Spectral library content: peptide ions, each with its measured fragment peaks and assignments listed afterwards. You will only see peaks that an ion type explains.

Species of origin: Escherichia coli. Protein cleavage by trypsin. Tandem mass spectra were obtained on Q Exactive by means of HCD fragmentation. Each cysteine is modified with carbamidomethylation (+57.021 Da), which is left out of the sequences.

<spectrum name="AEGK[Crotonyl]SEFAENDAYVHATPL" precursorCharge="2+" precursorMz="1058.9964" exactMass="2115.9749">
<mz_values>110.072 173.092 201.087 229.155 310.151 330.201 341.182 364.151 365.183 383.191 409.218 454.230 471.235 538.301 541.262 637.367 670.304 817.376 1229.585 1300.615 1447.684 1663.768</mz_values>
<intensity_values>17 12 20 100 27 13 17 7 19 17 13 27 7 29 8 8 9 7 10 15 14 14</intensity_values>
<ion>"Imm-H" "a2" "b2" "y2" "internal HAT" "y3" "internal GK[Crotonyl]S" "internal SEF" "internal EGK[Crotonyl]-18" "internal EGK[Crotonyl]" "internal VHAT" "b4" "internal AYVH" "y5" "b5" "y6" "b6" "b7" "y11" "y12" "y13" "y15"</ion>
</spectrum>
Posterior probability: 0.90

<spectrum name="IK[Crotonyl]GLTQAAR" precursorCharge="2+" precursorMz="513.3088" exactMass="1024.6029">
<mz_values>175.119 246.156 254.150 293.186 310.213 317.192 367.234 445.254 456.767 546.300 659.383 716.405 912.527</mz_values>
<intensity_values>7 2 5 4 10 4 12 6 9 16 8 100 18</intensity_values>
<ion>"y1" "y2" "internal K[Crotonyl]G" "b2-17" "b2" "y3" "b3" "y4" "y8(2+)" "y5" "y6" "y7" "y8"</ion>
</spectrum>
Posterior probability: 0.90

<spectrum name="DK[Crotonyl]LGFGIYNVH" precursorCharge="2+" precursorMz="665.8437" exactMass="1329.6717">
<mz_values>110.072 120.081 136.076 156.077 255.145 295.128 312.155 369.186 375.203 425.240 532.252 702.353 906.448 1019.527</mz_values>
<intensity_values>21 75 10 68 19 21 100 25 8 27 27 15 25 13</intensity_values>
<ion>"Imm-H" "Imm-F" "Imm-Y" "y1" "y2" "b2-17" "b2" "y3" "internal LGFG" "b3" "y4" "y6" "y8" "y9"</ion>
</spectrum>
Posterior probability: 0.90

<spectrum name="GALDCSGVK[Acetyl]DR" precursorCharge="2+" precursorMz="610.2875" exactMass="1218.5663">
<mz_values>101.071 126.092 129.066 133.043 175.119 201.124 229.119 242.150 276.065 290.146 300.155 432.207 460.252 559.321 616.342 703.376 863.401 978.432</mz_values>
<intensity_values>24 8 27 19 44 15 43 24 7 22 8 8 43 15 89 90 100 93</intensity_values>
<ion>"a2" "Imm-K(ac)-17" "b2" "Imm-C(cam)" "y1" "internal LD-28" "internal LD" "b3" "internal DC" "y2" "internal ALD" "y7(2+)" "y3" "y4" "y5" "y6" "y7" "y8"</ion>
</spectrum>
Posterior probability: 0.90